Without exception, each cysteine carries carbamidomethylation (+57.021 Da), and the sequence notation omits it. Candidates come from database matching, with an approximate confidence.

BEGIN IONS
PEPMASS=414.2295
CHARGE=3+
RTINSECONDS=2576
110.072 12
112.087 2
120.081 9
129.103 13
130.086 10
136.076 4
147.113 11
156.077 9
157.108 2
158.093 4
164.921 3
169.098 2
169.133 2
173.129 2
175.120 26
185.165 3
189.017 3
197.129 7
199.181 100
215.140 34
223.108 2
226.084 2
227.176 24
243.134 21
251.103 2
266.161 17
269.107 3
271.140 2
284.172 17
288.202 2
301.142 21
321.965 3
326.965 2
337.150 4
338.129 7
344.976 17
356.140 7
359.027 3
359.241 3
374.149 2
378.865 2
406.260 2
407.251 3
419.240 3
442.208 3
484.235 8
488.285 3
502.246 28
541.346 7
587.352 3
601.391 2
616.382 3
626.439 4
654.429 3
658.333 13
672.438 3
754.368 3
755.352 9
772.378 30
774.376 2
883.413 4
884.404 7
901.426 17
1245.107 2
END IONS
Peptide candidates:
* LLIENGVSMHK | 99%
Molecular formula: C54H93N15O16S
Monoisotopic mass: 1239.6645 Da
Precursor error: +1.7 ppm
Matched intensity: 67%
From protein: Transient receptor potential cation channel subfamily M member 7 (TRPM7, Q96QT4)
Residues: 457-467
Observed mass: 1239.667 Da
Order not shown by the fragments: G6-V7, S8-M9
Matched peaks: 199.181 (a2); 215.140 (internal-IE-CO); 772.378 (y7); 502.246 (y4); 227.176 (b2); 243.134 (internal-IE); 284.172 (y2); 266.161 (y2-H2O); 901.426 (y8); 129.103 (y1-H2O); 658.333 (y6); 110.072 (Imm-H); 147.113 (y1); 130.086 (y1-NH3); 755.352 (y7-NH3); 484.235 (y4-H2O); 356.140 (internal-SMH); 338.129 (internal-SMH-H2O); 883.413 (y8-H2O); 269.107 (internal-MH); 442.208 (y8-H2O²⁺); 754.368 (y7-H2O); 271.140 (internal-NGV)

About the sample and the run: Organism of origin: Homo sapiens. Protease used: trypsin. The peptide ions were fragmented by HCD.